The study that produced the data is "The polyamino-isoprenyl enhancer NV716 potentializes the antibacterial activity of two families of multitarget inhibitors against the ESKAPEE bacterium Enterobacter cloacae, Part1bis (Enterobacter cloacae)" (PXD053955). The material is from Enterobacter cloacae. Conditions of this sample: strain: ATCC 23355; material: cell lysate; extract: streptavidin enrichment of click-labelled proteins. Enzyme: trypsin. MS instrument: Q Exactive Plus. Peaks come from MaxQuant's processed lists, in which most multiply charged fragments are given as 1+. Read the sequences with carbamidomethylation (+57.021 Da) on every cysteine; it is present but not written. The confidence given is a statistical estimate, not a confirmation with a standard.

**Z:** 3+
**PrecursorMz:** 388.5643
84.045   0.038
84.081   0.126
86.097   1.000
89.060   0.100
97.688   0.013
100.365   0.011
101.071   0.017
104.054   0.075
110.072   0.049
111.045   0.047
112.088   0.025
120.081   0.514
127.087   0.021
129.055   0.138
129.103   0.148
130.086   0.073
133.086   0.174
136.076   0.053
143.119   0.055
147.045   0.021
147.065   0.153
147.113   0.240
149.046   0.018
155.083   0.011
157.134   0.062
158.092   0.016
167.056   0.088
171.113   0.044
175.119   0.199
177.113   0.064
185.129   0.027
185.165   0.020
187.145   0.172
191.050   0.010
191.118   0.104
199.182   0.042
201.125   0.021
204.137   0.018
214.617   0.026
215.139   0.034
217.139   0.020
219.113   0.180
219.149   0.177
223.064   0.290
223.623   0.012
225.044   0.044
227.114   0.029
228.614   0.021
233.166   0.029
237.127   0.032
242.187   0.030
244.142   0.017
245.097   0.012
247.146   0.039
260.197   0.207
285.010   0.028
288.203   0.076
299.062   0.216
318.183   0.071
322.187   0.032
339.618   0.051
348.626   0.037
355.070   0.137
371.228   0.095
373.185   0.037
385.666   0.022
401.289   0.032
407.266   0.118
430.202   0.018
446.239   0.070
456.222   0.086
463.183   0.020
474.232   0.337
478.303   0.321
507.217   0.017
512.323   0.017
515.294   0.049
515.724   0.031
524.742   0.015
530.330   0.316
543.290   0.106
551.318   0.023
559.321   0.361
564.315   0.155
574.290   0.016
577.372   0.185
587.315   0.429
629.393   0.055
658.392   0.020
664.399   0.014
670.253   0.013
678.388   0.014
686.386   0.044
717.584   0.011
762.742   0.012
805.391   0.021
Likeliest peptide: SRETLVAFLK
Est. probability: 99%
Precursor error: +0.1 ppm; Intensity explained: 58%
Fragment matches: 84.045 [imm. E-H2O] | 84.081 [imm. K-NH3] | 86.097 [imm. L/I] | 112.088 [imm. R-NH3] | 120.081 [imm. F] | 129.103 [y1-H2O+] | 130.086 [y1-NH3+] | 143.119 [int(VA-CO)] | 147.113 [y1+] | 171.113 [int(VA)] | 187.145 [int(TL-CO)] | 191.118 [int(AF-CO)] | 204.137 [y3++] | 215.139 [int(TL)] | 219.113 [int(AF)] | 227.114 [b2-NH3+] | 228.614 [b4-H2O++] | 242.187 [y2-H2O+] | 244.142 [b2+] | 260.197 [y2+] | 318.183 [int(VAF)] | 373.185 [b3+] | 407.266 [y3+] | 446.239 [a4+] | 456.222 [b4-H2O+] | 474.232 [b4+] | 478.303 [y4+] | 559.321 [a5+] | 577.372 [y5+] | 587.315 [b5+] | 658.392 [a6+] | 686.386 [b6+]